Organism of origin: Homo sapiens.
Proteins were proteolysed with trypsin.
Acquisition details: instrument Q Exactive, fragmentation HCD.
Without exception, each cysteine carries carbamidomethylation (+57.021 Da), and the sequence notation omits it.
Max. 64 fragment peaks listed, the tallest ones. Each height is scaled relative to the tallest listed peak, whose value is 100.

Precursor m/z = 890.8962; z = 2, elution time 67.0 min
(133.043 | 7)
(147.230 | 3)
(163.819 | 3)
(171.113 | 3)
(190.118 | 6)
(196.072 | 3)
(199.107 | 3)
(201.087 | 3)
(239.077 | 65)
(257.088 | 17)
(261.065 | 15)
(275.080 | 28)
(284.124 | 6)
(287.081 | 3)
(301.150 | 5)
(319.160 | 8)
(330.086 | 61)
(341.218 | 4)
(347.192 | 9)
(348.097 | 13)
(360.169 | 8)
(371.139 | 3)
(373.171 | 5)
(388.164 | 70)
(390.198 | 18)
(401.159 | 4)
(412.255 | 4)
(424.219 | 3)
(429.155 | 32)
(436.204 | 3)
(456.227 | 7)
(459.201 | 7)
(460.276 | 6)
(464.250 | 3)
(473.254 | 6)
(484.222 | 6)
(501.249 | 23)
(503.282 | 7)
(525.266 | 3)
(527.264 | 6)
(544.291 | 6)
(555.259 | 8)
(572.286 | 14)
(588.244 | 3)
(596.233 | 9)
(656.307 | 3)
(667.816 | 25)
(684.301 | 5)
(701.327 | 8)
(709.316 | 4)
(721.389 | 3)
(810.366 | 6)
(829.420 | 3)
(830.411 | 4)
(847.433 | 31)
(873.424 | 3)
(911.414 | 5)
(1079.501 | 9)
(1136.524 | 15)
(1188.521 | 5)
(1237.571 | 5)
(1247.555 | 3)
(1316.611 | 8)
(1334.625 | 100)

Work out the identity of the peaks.
1334.625 is y13, 330.086 is b3-18, 429.155 is b4-18, 667.816 is y13^2, 261.065 is b2, 1136.524 is y11, 348.097 is b3, 596.233 is y5, 1079.501 is y10, 1316.611 is y13-18, 133.043 is imm. C(cam), 810.366 is y7, 1237.571 is y12, 911.414 is y8, 709.316 is y6, 525.266 is internal PTGPAT, 171.113 is internal PT-28, 424.219 is internal PTGPA, 199.107 is internal PT, 436.204 is y4

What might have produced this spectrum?
(+43.01)-GCSVPTGPATTICSSDK, high, 90%

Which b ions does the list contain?
b2 and b3.

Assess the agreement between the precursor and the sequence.
Theoretical m/z = 890.8957, thus error = +0.6 ppm.

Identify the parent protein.
Keratin-associated protein 3-3 (KRTAP3-3, Q9BYR6), residues 8 to 24.